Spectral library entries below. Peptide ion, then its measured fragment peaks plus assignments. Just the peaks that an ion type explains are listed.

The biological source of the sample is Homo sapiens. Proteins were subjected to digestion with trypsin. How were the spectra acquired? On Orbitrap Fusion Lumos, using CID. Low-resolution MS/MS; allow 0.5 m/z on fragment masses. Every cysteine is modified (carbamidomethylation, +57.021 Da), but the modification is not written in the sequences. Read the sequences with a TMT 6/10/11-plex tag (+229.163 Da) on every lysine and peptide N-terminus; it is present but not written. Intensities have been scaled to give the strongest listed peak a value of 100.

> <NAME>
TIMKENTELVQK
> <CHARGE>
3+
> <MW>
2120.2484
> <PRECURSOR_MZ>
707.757
peak, m/z, Height, Annotation
1, 376.2, 29, y1
2, 466.7, 13, b4++
3, 504.2, 50, y2
4, 531.3, 47, b5++ or y7++
5, 588.4, 32, b6++
6, 603.3, 37, y3
7, 604.3, 9, y3 isotope
8, 638.8, 35, b7++
9, 701.9, 51, parent-H2O+++
10, 716.4, 35, y4
11, 717.3, 8, y4 isotope
12, 759.9, 100, b9++
13, 809.4, 79, b10++
14, 839.5, 21, y10++
15, 845.4, 15, y5
16, 873.4, 31, b11++
17, 895.9, 29, y11++
18, 946.4, 60, y6
Posterior probability: 99%

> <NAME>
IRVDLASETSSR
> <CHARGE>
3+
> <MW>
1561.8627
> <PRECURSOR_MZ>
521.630
peak, m/z, Height, Annotation
1, 349.1, 2, y3
2, 357.2, 100, b4++
3, 450.1, 13, y4
4, 451.2, 2, y4 isotope
5, 515.6, 20, parent-H2O+++
6, 557.3, 16, b8++
7, 579.2, 4, y5
8, 580.2, 1, y5 isotope
9, 666.2, 10, y6
10, 667.2, 4, y6 isotope
11, 737.2, 7, y7
12, 738.2, 2, y7 isotope
13, 850.2, 30, y8
14, 851.3, 11, y8 isotope
Posterior probability: 99%

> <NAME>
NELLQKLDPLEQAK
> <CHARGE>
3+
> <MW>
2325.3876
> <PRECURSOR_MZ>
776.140
peak, m/z, Height, Annotation
1, 592.9, 4, b6++
2, 649.4, 5, b7++
3, 706.9, 100, b8++
4, 876.6, 2, b11++
5, 914.4, 37, y6
6, 915.3, 12, y6 isotope
7, 940.5, 2, b12++
8, 1011.4, 4, y7-H2O
Posterior probability: 99%

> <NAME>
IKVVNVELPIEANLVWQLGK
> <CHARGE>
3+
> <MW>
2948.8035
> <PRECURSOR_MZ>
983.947
peak, m/z, Height, Annotation
1, 376.2, 12, y1
2, 433.2, 29, y2
3, 434.2, 3, y2 isotope
4, 506.8, 4, b5++
5, 546.3, 22, y3
6, 547.3, 5, y3 isotope
7, 556.4, 5, b6++
8, 620.9, 24, b7++
9, 674.4, 22, y4
10, 675.4, 5, y4 isotope
11, 677.3, 30, b8++
12, 725.9, 7, b9++
13, 782.5, 12, b10++ or b3-NH3
14, 798.9, 15, y12++
15, 847.1, 22, b11++
16, 855.6, 5, y13++
17, 860.4, 63, y5
18, 861.4, 23, y5 isotope
19, 882.6, 21, b12++
20, 898.5, 4, b4
21, 939.6, 33, b13++
22, 959.5, 27, y6
23, 960.4, 13, y6 isotope
24, 996.1, 41, b14++
25, 1045.7, 100, b15++
26, 1072.6, 6, y7
27, 1139.2, 28, b16++
28, 1186.6, 8, y8
29, 1202.8, 54, b17++
30, 1257.6, 7, y9
31, 1259.3, 72, b18++
32, 1287.8, 35, b19++
33, 1353.7, 21, b8
34, 1354.7, 19, b8 isotope
35, 1386.8, 5, y10
36, 1596.8, 11, y12
37, 1597.7, 10, y12 isotope
Posterior probability: 99%